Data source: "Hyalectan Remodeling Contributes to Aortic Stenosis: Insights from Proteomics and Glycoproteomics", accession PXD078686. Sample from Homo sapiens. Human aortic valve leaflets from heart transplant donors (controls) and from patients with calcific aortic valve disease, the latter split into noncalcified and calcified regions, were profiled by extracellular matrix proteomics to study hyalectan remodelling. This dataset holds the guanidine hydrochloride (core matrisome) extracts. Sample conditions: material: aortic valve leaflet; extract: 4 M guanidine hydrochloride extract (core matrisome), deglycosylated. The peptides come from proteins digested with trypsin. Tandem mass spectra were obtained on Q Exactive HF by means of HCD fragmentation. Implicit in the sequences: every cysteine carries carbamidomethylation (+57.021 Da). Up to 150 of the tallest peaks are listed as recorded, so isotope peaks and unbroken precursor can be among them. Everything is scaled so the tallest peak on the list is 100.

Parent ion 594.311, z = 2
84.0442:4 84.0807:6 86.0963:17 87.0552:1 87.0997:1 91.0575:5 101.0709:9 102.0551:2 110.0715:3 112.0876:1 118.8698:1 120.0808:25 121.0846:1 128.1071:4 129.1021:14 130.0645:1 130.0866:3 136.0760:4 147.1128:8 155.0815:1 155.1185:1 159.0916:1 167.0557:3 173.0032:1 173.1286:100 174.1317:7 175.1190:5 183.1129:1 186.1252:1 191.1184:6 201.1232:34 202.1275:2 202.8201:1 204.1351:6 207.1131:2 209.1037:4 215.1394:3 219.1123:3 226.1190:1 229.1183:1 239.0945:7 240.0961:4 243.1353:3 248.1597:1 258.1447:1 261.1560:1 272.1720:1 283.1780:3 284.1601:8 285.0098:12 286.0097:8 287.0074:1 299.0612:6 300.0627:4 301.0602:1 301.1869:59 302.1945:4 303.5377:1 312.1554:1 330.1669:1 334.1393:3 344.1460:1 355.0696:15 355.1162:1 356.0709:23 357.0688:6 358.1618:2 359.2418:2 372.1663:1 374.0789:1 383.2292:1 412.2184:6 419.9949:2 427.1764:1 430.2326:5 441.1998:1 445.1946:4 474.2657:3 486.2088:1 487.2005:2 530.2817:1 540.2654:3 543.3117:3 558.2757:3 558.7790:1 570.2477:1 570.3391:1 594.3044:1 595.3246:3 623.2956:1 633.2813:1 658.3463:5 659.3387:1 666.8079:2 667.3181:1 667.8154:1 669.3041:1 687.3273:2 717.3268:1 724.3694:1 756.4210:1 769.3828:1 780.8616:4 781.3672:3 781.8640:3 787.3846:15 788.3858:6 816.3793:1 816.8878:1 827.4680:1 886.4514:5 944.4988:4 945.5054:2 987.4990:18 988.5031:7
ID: TVTVEDLEPGK
Assignment confidence: 0.99
Also possible: nothing close
Modified residues: none
Chemical formula: C51H86N12O20
Theoretical neutral mass: 1186.6081 Da
Matched intensity: 60%
Cleavages seen: 9 of 10
Peak labels: 84.04 [imm(E-H2O)] | 84.08 [imm(K-NH3)] | 86.10 [imm(L/I)] | 87.10 [imm(L/I) isotope] | 102.06 [imm(E)] | 129.10 [y1-H2O] | 130.09 [y1-NH3] | 147.11 [y1] | 155.08 [int. PG] | 173.13 [a2] | 174.13 [a2 isotope] | 183.11 [b2-H2O] | 186.13 [y2-H2O] | 201.12 [b2] | 202.13 [b2 isotope] | 204.14 [y2] | 215.14 [int. LE-CO] | 229.12 [int. VE] | 243.14 [int. LE] | 283.18 [y3-H2O] | 284.16 [b3-H2O] | 301.19 [y3] | 312.16 [int. TVE-H2O] | 330.17 [int. TVE] | 344.15 [int. VED] | 358.16 [int. EDL] | 383.23 [b4-H2O] | 412.22 [y4-H2O] | 430.23 [y4] | 445.19 [int. TVED] | 487.20 [int. EDLE] | 530.28 [b5] | 543.31 [y5] | 658.35 [y6] | 787.38 [y7] | 788.39 [y7 isotope] | 886.45 [y8] | 987.50 [y9] | 988.50 [y9 isotope]